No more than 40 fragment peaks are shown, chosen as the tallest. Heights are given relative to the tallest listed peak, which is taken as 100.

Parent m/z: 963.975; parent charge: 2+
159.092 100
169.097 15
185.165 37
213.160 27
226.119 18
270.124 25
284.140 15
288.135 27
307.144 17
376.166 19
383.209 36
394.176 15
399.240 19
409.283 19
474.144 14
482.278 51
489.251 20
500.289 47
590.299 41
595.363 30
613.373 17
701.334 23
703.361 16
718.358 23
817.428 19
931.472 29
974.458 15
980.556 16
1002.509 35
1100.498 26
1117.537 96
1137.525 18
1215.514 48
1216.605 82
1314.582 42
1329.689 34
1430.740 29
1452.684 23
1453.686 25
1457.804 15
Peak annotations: {"y_2+ +C(+57.02)K": 307.144, "y_3+ +S(+79.97)": 474.144, "y_10+": 1215.514, "y_11+ +V": 1314.582, "b_2+ +LV": 213.160, "b_3+ +W": 399.240, "b_4+ +T": 500.289, "b_5+ +L": 613.373, "y_3-H3PO4+": 376.166, "y_4-H3PO4+": 489.251, "y_5-H3PO4+": 590.299, "y_6-H3PO4+": 718.358, "y_7-H3PO4+": 817.428, "y_8-H3PO4+": 931.472, "y_9-H3PO4+": 1002.509, "y_10-H3PO4+": 1117.537, "y_11-H3PO4+": 1216.605, "y_12-H3PO4+": 1329.689, "y_13-H3PO4+": 1430.740, "b_4-H2O+": 482.278, "b_5-H2O+": 595.363, "a_2+": 185.165, "int WT-H2O": 270.124, "int WT": 288.135, "imm W": 159.092}
Sequence: LVWTLVDANVQTLS(+79.97)C(+57.02)K, probability 95%
Modifications: phosphorylation on S14 and carbamidomethylation on C15; Chemical formula: C82H136N21O28PS; Calculated monoisotopic mass: 1925.9322 Da; Matched intensity: 76%; Protein: Titin (Ttn, A2ASS6); Residues: 24471-24486; Protein's organism: Mus musculus

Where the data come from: Taxon: Mus musculus.